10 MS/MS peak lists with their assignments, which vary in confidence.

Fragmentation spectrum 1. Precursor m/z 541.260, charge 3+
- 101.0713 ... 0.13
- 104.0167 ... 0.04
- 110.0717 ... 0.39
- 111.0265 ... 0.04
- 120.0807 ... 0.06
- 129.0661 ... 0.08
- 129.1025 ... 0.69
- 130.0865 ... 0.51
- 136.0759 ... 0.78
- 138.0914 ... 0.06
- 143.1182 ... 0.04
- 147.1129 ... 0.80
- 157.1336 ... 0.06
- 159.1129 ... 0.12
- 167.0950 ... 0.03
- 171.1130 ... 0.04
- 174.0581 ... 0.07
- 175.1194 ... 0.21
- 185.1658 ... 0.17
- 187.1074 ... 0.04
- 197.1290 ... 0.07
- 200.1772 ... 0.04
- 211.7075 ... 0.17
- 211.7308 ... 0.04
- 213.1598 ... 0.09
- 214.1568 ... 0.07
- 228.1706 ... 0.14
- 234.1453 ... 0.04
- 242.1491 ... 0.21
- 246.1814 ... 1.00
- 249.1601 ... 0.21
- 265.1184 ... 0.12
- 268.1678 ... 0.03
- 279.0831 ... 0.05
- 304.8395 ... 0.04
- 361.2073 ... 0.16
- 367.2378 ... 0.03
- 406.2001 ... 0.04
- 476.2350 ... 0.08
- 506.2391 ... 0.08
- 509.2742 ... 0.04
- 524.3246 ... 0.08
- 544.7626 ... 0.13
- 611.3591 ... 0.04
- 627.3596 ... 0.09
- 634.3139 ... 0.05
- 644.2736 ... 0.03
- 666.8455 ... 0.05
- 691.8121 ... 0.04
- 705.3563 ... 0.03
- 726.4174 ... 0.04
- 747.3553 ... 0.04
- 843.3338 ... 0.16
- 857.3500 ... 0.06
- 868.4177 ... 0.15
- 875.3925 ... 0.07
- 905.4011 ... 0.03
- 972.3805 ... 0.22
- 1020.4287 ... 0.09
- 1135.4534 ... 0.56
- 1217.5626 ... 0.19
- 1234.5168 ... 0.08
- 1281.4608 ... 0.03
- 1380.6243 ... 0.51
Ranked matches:
- GAIYEGRPNGMN[+0.9840]DVK - 0.95
- GAIYEGRPN[+0.9840]GMNDVK - 0.05
The fragments leave the site open.
Elemental formula: C68H108N20O24S
Calculated monoisotopic mass: 1620.7566 Da
Explained intensity: 58%
Cleavages seen: 9 of 14
Species: Bacillus subtilis
Stretches of unproven order: G1-A2, G6-R7, P8-M11
Peak assignments (best match):
mz,ion
101.07,a2
129.07,b2
129.10,y1-H2O
130.09,y1-NH3
136.08,immonium Y
147.11,y1
214.16,a3
228.17,y2-H2O
242.15,b3
246.18,y2
361.21,y3
406.20,int. IYE
476.24,y4
506.24,int. YEGR
544.76,y10²⁺
747.36,y13²⁺
875.39,y8
1217.56,y11
1380.62,y12

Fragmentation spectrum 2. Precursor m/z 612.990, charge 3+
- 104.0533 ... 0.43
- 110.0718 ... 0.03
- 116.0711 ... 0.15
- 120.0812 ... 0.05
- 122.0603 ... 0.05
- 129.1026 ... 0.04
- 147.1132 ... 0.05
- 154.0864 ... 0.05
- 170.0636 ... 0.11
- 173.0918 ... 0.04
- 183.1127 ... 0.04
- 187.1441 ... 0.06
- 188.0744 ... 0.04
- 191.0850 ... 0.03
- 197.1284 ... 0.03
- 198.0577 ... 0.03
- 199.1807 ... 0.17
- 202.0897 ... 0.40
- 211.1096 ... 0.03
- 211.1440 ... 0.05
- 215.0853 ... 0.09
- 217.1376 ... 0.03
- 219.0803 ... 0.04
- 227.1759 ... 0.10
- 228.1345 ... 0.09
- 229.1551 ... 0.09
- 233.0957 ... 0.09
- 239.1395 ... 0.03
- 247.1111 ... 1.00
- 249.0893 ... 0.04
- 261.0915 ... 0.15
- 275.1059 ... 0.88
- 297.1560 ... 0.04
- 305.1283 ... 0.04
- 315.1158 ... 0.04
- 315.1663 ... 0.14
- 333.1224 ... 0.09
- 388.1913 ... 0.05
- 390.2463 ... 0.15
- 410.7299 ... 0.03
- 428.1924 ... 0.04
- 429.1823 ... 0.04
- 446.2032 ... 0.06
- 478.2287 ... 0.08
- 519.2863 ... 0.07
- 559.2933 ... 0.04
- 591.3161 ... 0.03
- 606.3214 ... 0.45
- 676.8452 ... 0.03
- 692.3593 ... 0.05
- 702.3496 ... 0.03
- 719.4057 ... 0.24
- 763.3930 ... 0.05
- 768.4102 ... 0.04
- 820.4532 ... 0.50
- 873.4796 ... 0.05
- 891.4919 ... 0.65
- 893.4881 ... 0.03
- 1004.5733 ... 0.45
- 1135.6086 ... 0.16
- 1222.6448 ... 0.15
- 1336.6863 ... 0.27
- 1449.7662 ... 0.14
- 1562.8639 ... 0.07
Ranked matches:
- ME[+14.0157]ILNSMLATLSESRK - 0.90
Elemental formula: C77H137N21O26S2
Calculated monoisotopic mass: 1835.9485 Da
Explained intensity: 75%
Cleavages seen: 13 of 15
Species: Bacillus subtilis
Stretches of unproven order: M1-E2, S14-R15
Peak assignments:
mz,ion
104.05,immonium M
129.10,y1-H2O
147.11,y1
173.09,int. AT
191.09,int. SM-CO
199.18,int. IL-CO
219.08,int. SM
227.18,int. IL
228.13,int. LN
247.11,a2
275.11,b2
297.16,int. LNS-H2O
315.17,int. LNS
333.12,int. NSM
388.19,b3
390.25,y3
410.73,y7²⁺
519.29,y4
606.32,y5
702.35,b6
719.41,y6
820.45,y7
873.48,y8-H2O
891.49,y8
1004.57,y9
1135.61,y10
1222.64,y11
1336.69,y12
1449.77,y13
1562.86,y14

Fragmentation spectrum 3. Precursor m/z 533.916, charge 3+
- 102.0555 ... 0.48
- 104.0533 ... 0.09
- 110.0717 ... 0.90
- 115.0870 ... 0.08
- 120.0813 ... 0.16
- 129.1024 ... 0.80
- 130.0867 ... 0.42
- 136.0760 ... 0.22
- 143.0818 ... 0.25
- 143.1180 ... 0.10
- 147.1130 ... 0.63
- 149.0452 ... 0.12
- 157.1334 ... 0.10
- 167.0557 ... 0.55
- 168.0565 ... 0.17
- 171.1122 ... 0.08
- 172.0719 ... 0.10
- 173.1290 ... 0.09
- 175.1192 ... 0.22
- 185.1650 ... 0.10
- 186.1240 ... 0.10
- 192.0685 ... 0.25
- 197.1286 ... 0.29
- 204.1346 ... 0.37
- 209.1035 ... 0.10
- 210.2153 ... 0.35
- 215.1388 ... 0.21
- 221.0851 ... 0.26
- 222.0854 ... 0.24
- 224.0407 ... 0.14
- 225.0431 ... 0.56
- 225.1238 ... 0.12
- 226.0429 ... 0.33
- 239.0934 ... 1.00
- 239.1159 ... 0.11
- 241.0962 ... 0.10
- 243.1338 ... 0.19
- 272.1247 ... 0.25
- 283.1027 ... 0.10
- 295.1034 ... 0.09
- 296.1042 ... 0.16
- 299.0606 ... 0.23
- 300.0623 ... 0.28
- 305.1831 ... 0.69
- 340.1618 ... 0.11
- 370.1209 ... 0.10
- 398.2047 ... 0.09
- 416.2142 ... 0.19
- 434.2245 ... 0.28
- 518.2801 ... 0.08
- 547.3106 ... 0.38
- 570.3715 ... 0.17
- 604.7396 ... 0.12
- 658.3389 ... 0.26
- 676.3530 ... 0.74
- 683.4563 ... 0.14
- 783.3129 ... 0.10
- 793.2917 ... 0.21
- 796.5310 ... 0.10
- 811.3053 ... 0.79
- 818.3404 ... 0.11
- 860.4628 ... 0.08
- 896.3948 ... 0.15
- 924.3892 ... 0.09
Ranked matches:
- THTMEN[-17.0265]GGIELETGK - 0.70
Peak assignments:
mz,ion
102.06,immonium E
104.05,immonium M
110.07,immonium H
129.10,y1-H2O
130.09,y1-NH3
147.11,y1
186.12,y2-H2O
204.13,y2
209.10,y4-NH3²⁺
239.12,b2
305.18,y3
340.16,b3
416.21,y4-H2O
434.22,y4
547.31,y5
658.34,y6-H2O
676.35,y6
783.31,a8
793.29,b8-H2O
811.31,b8
896.39,a9
924.39,b9

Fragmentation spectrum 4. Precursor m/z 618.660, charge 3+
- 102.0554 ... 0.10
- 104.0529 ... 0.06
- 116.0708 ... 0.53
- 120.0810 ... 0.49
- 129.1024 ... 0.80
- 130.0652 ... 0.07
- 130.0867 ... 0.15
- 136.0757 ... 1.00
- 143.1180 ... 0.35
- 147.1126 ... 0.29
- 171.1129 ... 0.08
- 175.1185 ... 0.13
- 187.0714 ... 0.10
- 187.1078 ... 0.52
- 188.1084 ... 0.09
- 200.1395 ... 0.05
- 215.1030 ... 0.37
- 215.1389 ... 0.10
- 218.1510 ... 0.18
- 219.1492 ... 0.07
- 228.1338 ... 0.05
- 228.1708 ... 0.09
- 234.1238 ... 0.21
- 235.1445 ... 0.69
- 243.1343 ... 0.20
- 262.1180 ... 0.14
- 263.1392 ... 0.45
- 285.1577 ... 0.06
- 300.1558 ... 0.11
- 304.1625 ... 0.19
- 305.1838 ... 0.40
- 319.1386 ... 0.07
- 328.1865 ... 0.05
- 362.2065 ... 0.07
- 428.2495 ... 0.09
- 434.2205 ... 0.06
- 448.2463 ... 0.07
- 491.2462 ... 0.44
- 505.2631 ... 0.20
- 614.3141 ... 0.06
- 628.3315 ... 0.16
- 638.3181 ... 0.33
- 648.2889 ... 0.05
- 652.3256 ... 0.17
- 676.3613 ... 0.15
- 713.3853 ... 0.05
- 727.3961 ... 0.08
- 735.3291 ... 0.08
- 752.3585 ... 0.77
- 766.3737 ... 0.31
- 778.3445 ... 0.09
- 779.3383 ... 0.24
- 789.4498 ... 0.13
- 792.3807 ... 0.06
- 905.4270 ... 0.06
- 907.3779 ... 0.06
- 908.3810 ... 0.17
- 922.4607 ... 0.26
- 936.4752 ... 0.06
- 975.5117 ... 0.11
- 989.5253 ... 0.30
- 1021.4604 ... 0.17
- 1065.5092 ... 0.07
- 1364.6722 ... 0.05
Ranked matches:
- VYVKGELE[+14.0157]GINFGESAK - 0.90
Elemental formula: C84H132N20O27
Calculated monoisotopic mass: 1852.9571 Da
Explained intensity: 68%
Cleavages seen: 14 of 16
Species: Bacillus subtilis
Stretches of unproven order: V1-Y2, G5-E6
Peak assignments:
mz,ion
102.06,immonium E
120.08,immonium F
129.10,y1-H2O
130.09,y1-NH3
136.08,immonium Y
143.12,int. GI-CO
147.11,y1
171.11,int. GI
187.07,int. GE
200.14,y2-H2O
215.14,int. EL-CO
218.15,y2
228.13,int. IN
228.17,int. VK
234.12,int. NF-CO
235.14,a2
243.13,int. EL
262.12,int. NF
263.14,b2
285.16,int. GIN
300.16,int. GEL
305.18,y3
319.14,int. NFG
362.21,b3
428.25,int. KGEL
434.22,y4
491.25,y5
638.32,y6
676.36,b6
735.33,y7-NH3
752.36,y7
789.45,b7
905.43,y9-NH3
922.46,y9
989.53,b9
1065.51,y10
1364.67,y13

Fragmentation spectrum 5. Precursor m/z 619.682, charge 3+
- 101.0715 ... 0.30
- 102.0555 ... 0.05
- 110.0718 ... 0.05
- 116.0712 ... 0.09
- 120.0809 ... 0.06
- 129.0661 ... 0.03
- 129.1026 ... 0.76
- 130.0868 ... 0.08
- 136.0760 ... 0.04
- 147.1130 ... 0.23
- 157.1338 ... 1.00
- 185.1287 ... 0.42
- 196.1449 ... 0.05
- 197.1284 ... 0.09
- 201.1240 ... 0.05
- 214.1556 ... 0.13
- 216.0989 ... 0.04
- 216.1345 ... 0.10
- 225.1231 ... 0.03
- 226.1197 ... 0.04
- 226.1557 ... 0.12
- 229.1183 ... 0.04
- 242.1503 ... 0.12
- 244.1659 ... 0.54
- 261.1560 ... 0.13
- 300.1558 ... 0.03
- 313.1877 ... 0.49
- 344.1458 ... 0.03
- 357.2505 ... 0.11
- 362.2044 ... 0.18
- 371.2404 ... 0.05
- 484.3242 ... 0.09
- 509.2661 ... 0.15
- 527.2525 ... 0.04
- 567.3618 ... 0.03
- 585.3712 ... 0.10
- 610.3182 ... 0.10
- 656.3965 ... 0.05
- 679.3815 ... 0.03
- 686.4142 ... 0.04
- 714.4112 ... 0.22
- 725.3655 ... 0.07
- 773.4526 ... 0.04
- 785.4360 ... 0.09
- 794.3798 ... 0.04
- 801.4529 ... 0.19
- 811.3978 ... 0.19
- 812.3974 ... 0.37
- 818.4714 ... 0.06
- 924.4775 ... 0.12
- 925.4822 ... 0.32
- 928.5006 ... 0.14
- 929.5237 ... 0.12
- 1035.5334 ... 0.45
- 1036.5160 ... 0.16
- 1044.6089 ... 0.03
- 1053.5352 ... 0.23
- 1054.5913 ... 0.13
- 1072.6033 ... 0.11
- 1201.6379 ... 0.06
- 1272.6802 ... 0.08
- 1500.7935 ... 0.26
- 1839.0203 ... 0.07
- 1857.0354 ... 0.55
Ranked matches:
- RTLLTESKE[+14.0157]EAIDLPK - 0.90
Elemental formula: C81H141N21O28
Calculated monoisotopic mass: 1856.0255 Da
Explained intensity: 41%
Cleavages seen: 12 of 15
Species: Bacillus subtilis
Stretches of unproven order: R1-L3, I12-D13
Peak assignments:
mz,ion
102.06,immonium E
129.10,y1-H2O
130.09,y1-NH3
147.11,y1
226.16,y2-H2O
244.17,y2
300.16,int. AID
344.15,int. E[+14.0157]EA
357.25,y3
371.24,b3
484.32,b4
567.36,b5-H2O
585.37,b5
656.40,y6
714.41,b6
773.45,a7
785.44,y7
801.45,b7
928.50,y8
1044.61,a9
1054.59,b9-H2O
1072.60,b9
1201.64,b10
1272.68,b11
1500.79,b13
1857.04,parent

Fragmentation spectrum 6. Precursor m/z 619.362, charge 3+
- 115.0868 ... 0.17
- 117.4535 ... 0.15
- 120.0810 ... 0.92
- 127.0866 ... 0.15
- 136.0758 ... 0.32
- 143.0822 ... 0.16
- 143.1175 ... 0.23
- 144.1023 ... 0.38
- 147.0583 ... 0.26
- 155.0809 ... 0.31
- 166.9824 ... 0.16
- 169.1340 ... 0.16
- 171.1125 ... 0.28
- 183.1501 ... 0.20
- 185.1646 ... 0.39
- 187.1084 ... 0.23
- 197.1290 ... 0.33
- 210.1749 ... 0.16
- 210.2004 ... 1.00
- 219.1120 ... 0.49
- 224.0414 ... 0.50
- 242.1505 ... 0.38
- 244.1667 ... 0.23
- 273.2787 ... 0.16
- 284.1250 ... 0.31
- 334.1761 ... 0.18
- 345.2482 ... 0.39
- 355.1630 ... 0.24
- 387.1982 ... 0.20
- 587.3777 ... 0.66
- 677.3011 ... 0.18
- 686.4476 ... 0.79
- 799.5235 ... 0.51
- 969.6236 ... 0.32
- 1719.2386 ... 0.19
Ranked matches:
- AAVFGC[+71.0371]GPIGLLVIEALK[+14.0157] - 0.35
Peak assignments:
mz,ion
115.09,a2
120.08,immonium F
127.09,int. GP-CO
143.08,b2
143.12,y1-H2O
144.10,y1-NH3
155.08,int. GP
171.11,int. AV
242.15,b3
345.25,y3
587.38,y5
677.30,b7
686.45,y6
799.52,y7
969.62,y9

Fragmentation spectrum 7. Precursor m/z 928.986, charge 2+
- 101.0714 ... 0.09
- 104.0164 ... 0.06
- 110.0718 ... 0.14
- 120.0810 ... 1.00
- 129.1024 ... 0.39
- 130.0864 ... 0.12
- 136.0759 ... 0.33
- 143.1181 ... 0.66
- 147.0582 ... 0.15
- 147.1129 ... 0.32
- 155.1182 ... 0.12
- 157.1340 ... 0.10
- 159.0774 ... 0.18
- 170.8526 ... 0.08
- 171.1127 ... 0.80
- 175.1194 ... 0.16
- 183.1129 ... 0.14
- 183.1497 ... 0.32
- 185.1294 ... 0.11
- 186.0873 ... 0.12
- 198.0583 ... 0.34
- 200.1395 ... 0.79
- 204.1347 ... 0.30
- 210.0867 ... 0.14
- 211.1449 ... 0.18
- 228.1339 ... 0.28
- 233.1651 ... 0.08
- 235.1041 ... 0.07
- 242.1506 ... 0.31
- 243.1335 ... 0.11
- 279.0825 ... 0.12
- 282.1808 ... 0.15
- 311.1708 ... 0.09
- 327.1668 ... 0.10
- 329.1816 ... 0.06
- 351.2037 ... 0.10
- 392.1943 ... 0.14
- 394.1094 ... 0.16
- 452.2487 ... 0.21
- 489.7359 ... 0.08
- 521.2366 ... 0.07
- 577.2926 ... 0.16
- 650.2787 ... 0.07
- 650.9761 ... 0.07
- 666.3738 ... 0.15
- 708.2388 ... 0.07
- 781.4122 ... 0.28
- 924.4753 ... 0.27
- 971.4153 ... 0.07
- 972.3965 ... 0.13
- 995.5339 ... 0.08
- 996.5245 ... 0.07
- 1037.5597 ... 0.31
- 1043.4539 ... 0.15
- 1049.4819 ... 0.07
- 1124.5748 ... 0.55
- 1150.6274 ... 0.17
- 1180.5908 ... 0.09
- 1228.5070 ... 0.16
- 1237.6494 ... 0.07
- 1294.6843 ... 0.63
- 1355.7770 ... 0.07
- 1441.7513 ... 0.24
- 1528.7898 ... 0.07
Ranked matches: no peptide assigned

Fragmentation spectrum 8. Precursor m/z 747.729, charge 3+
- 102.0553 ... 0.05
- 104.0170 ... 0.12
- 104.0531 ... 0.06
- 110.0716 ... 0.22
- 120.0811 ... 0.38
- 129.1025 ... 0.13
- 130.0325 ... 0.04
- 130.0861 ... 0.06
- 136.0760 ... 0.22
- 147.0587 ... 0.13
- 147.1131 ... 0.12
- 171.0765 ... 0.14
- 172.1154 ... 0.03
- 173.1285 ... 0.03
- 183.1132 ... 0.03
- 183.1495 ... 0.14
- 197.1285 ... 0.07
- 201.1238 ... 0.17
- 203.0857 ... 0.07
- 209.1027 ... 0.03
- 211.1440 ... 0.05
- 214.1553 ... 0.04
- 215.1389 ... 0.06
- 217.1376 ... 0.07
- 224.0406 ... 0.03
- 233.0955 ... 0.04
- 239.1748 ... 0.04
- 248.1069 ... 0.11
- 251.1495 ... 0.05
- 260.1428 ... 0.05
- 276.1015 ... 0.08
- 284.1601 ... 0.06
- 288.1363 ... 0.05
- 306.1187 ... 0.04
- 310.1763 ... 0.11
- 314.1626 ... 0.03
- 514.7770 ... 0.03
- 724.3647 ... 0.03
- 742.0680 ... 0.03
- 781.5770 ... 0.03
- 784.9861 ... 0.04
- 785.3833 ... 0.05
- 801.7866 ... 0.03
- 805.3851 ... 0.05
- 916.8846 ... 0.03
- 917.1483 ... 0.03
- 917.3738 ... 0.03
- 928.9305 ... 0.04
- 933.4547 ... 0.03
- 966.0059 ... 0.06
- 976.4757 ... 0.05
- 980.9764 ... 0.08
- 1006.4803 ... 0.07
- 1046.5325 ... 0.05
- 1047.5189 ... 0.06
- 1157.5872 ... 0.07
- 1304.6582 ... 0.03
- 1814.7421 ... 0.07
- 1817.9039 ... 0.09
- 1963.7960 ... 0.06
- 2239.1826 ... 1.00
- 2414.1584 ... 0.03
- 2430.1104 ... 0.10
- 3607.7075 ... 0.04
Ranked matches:
- RRGESLSIEEFAALSNGLYK at M+1 - 0.90
Elemental formula: C98H158N28O32
Calculated monoisotopic mass: 2239.1597 Da
Explained intensity: 26%
Cleavages seen: 6 of 19
Species: Bacillus subtilis
Stretches of unproven order: R1-E9, A12-G17
Peak assignments:
mz,ion
102.06,immonium E
120.08,immonium F
129.10,y1-H2O
130.09,y1-NH3
136.08,immonium Y
147.11,y1
310.18,y2
514.78,b9²⁺
966.01,b18²⁺
1047.52,b19²⁺
1157.59,b10
1304.66,b11
1817.90,b17

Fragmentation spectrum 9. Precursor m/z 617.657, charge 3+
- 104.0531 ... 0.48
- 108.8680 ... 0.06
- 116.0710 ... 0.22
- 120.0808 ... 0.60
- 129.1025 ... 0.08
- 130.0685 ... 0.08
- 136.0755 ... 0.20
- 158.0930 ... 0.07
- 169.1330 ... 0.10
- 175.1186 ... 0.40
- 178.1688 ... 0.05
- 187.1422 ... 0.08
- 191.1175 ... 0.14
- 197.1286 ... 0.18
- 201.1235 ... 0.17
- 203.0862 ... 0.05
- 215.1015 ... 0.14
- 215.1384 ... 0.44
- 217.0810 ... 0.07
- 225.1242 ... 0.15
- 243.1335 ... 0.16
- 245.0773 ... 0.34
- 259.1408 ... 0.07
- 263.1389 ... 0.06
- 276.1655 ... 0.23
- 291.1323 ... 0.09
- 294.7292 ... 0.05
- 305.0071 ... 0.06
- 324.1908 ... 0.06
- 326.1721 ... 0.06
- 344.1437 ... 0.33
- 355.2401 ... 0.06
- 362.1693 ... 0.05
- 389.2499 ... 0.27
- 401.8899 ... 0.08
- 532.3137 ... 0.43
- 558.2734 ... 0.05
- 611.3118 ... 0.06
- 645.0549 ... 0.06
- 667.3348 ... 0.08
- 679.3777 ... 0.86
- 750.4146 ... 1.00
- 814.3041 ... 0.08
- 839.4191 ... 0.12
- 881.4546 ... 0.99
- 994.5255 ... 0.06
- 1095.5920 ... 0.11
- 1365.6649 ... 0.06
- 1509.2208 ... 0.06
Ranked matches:
- ELVDEVATLMAFE[+14.0157]ITR - 0.90
Elemental formula: C82H135N19O27S
Calculated monoisotopic mass: 1849.9496 Da
Explained intensity: 79%
Cleavages seen: 9 of 15
Species: Bacillus subtilis
Stretches of unproven order: E1-L2, V3-A7, T8-L9
Peak assignments:
mz,ion
104.05,immonium M
120.08,immonium F
158.09,y1-NH3
175.12,y1
203.09,int. MA
215.10,int. VD
215.14,a2
217.08,int. DE-CO
225.12,b2-H2O
243.13,b2
245.08,int. DE
259.14,y2-NH3
263.14,int. FE[+14.0157]-CO
276.17,y2
291.13,int. FE[+14.0157]
324.19,b3-H2O
344.14,int. VDE
362.17,int. AFE[+14.0157]
389.25,y3
532.31,y4
667.33,b6-H2O
679.38,y5
750.41,y6
839.42,b8-H2O
881.45,y7
1095.59,y9

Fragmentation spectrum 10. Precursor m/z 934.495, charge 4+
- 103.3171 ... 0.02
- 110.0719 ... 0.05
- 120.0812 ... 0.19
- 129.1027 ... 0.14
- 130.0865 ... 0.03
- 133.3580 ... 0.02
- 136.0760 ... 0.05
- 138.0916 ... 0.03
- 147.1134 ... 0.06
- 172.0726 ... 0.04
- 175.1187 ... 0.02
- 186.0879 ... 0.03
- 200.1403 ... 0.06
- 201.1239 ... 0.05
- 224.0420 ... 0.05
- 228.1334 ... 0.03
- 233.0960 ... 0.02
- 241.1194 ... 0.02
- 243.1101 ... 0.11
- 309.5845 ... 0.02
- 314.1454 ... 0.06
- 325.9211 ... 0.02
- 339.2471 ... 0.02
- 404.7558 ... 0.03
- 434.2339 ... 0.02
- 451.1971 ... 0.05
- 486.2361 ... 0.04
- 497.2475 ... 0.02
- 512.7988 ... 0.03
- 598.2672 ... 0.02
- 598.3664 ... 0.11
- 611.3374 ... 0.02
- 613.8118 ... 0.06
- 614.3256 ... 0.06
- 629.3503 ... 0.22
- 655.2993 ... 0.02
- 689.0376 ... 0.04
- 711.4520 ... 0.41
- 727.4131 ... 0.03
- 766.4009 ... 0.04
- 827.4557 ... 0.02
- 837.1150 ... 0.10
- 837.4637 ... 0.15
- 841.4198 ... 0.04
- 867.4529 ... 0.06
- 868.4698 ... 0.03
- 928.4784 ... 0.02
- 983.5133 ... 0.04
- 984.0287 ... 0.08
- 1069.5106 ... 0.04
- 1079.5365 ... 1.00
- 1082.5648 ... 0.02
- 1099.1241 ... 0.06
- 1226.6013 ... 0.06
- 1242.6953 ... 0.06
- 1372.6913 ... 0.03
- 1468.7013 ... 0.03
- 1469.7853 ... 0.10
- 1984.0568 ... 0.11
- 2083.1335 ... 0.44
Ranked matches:
- RNITILPFSAENIKPGMTVIAGNAFPDTHPE[+14.0157]IEK - 0.20
- RNITILPFSAENIKPGMTVIAGNAFPDTHPEIE[+14.0157]K - 0.20
The fragments leave the site open.
Peak assignments (best match):
mz,ion
110.07,immonium H
120.08,immonium F
129.10,y1-H2O
130.09,y1-NH3
147.11,y1
172.07,int. GN
186.09,int. NA
200.14,int. NI-CO
201.12,int. TV
228.13,int. NI
233.10,int. MT
241.12,int. PE[+14.0157]
243.11,int. AGN
314.15,int. AGNA
404.76,b7²⁺
434.23,y7²⁺
486.24,int. PGMTV
512.80,b9-H2O²⁺
598.37,b5
611.34,y5-H2O
613.81,y10²⁺
629.35,y5
711.45,b6
766.40,y6
837.12,b24³⁺
867.45,y7
983.51,b18-H2O²⁺
984.03,b18-NH3²⁺
1079.54,y9
1226.60,y10
1242.70,b11
1468.70,y13
1469.79,b13
1984.06,b18
2083.13,b19

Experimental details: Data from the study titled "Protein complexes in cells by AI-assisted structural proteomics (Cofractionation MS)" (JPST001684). Sample organism: Bacillus subtilis subsp. subtilis str. 168. Peptides were produced with trypsin as the protease. Instrument of acquisition: Q Exactive.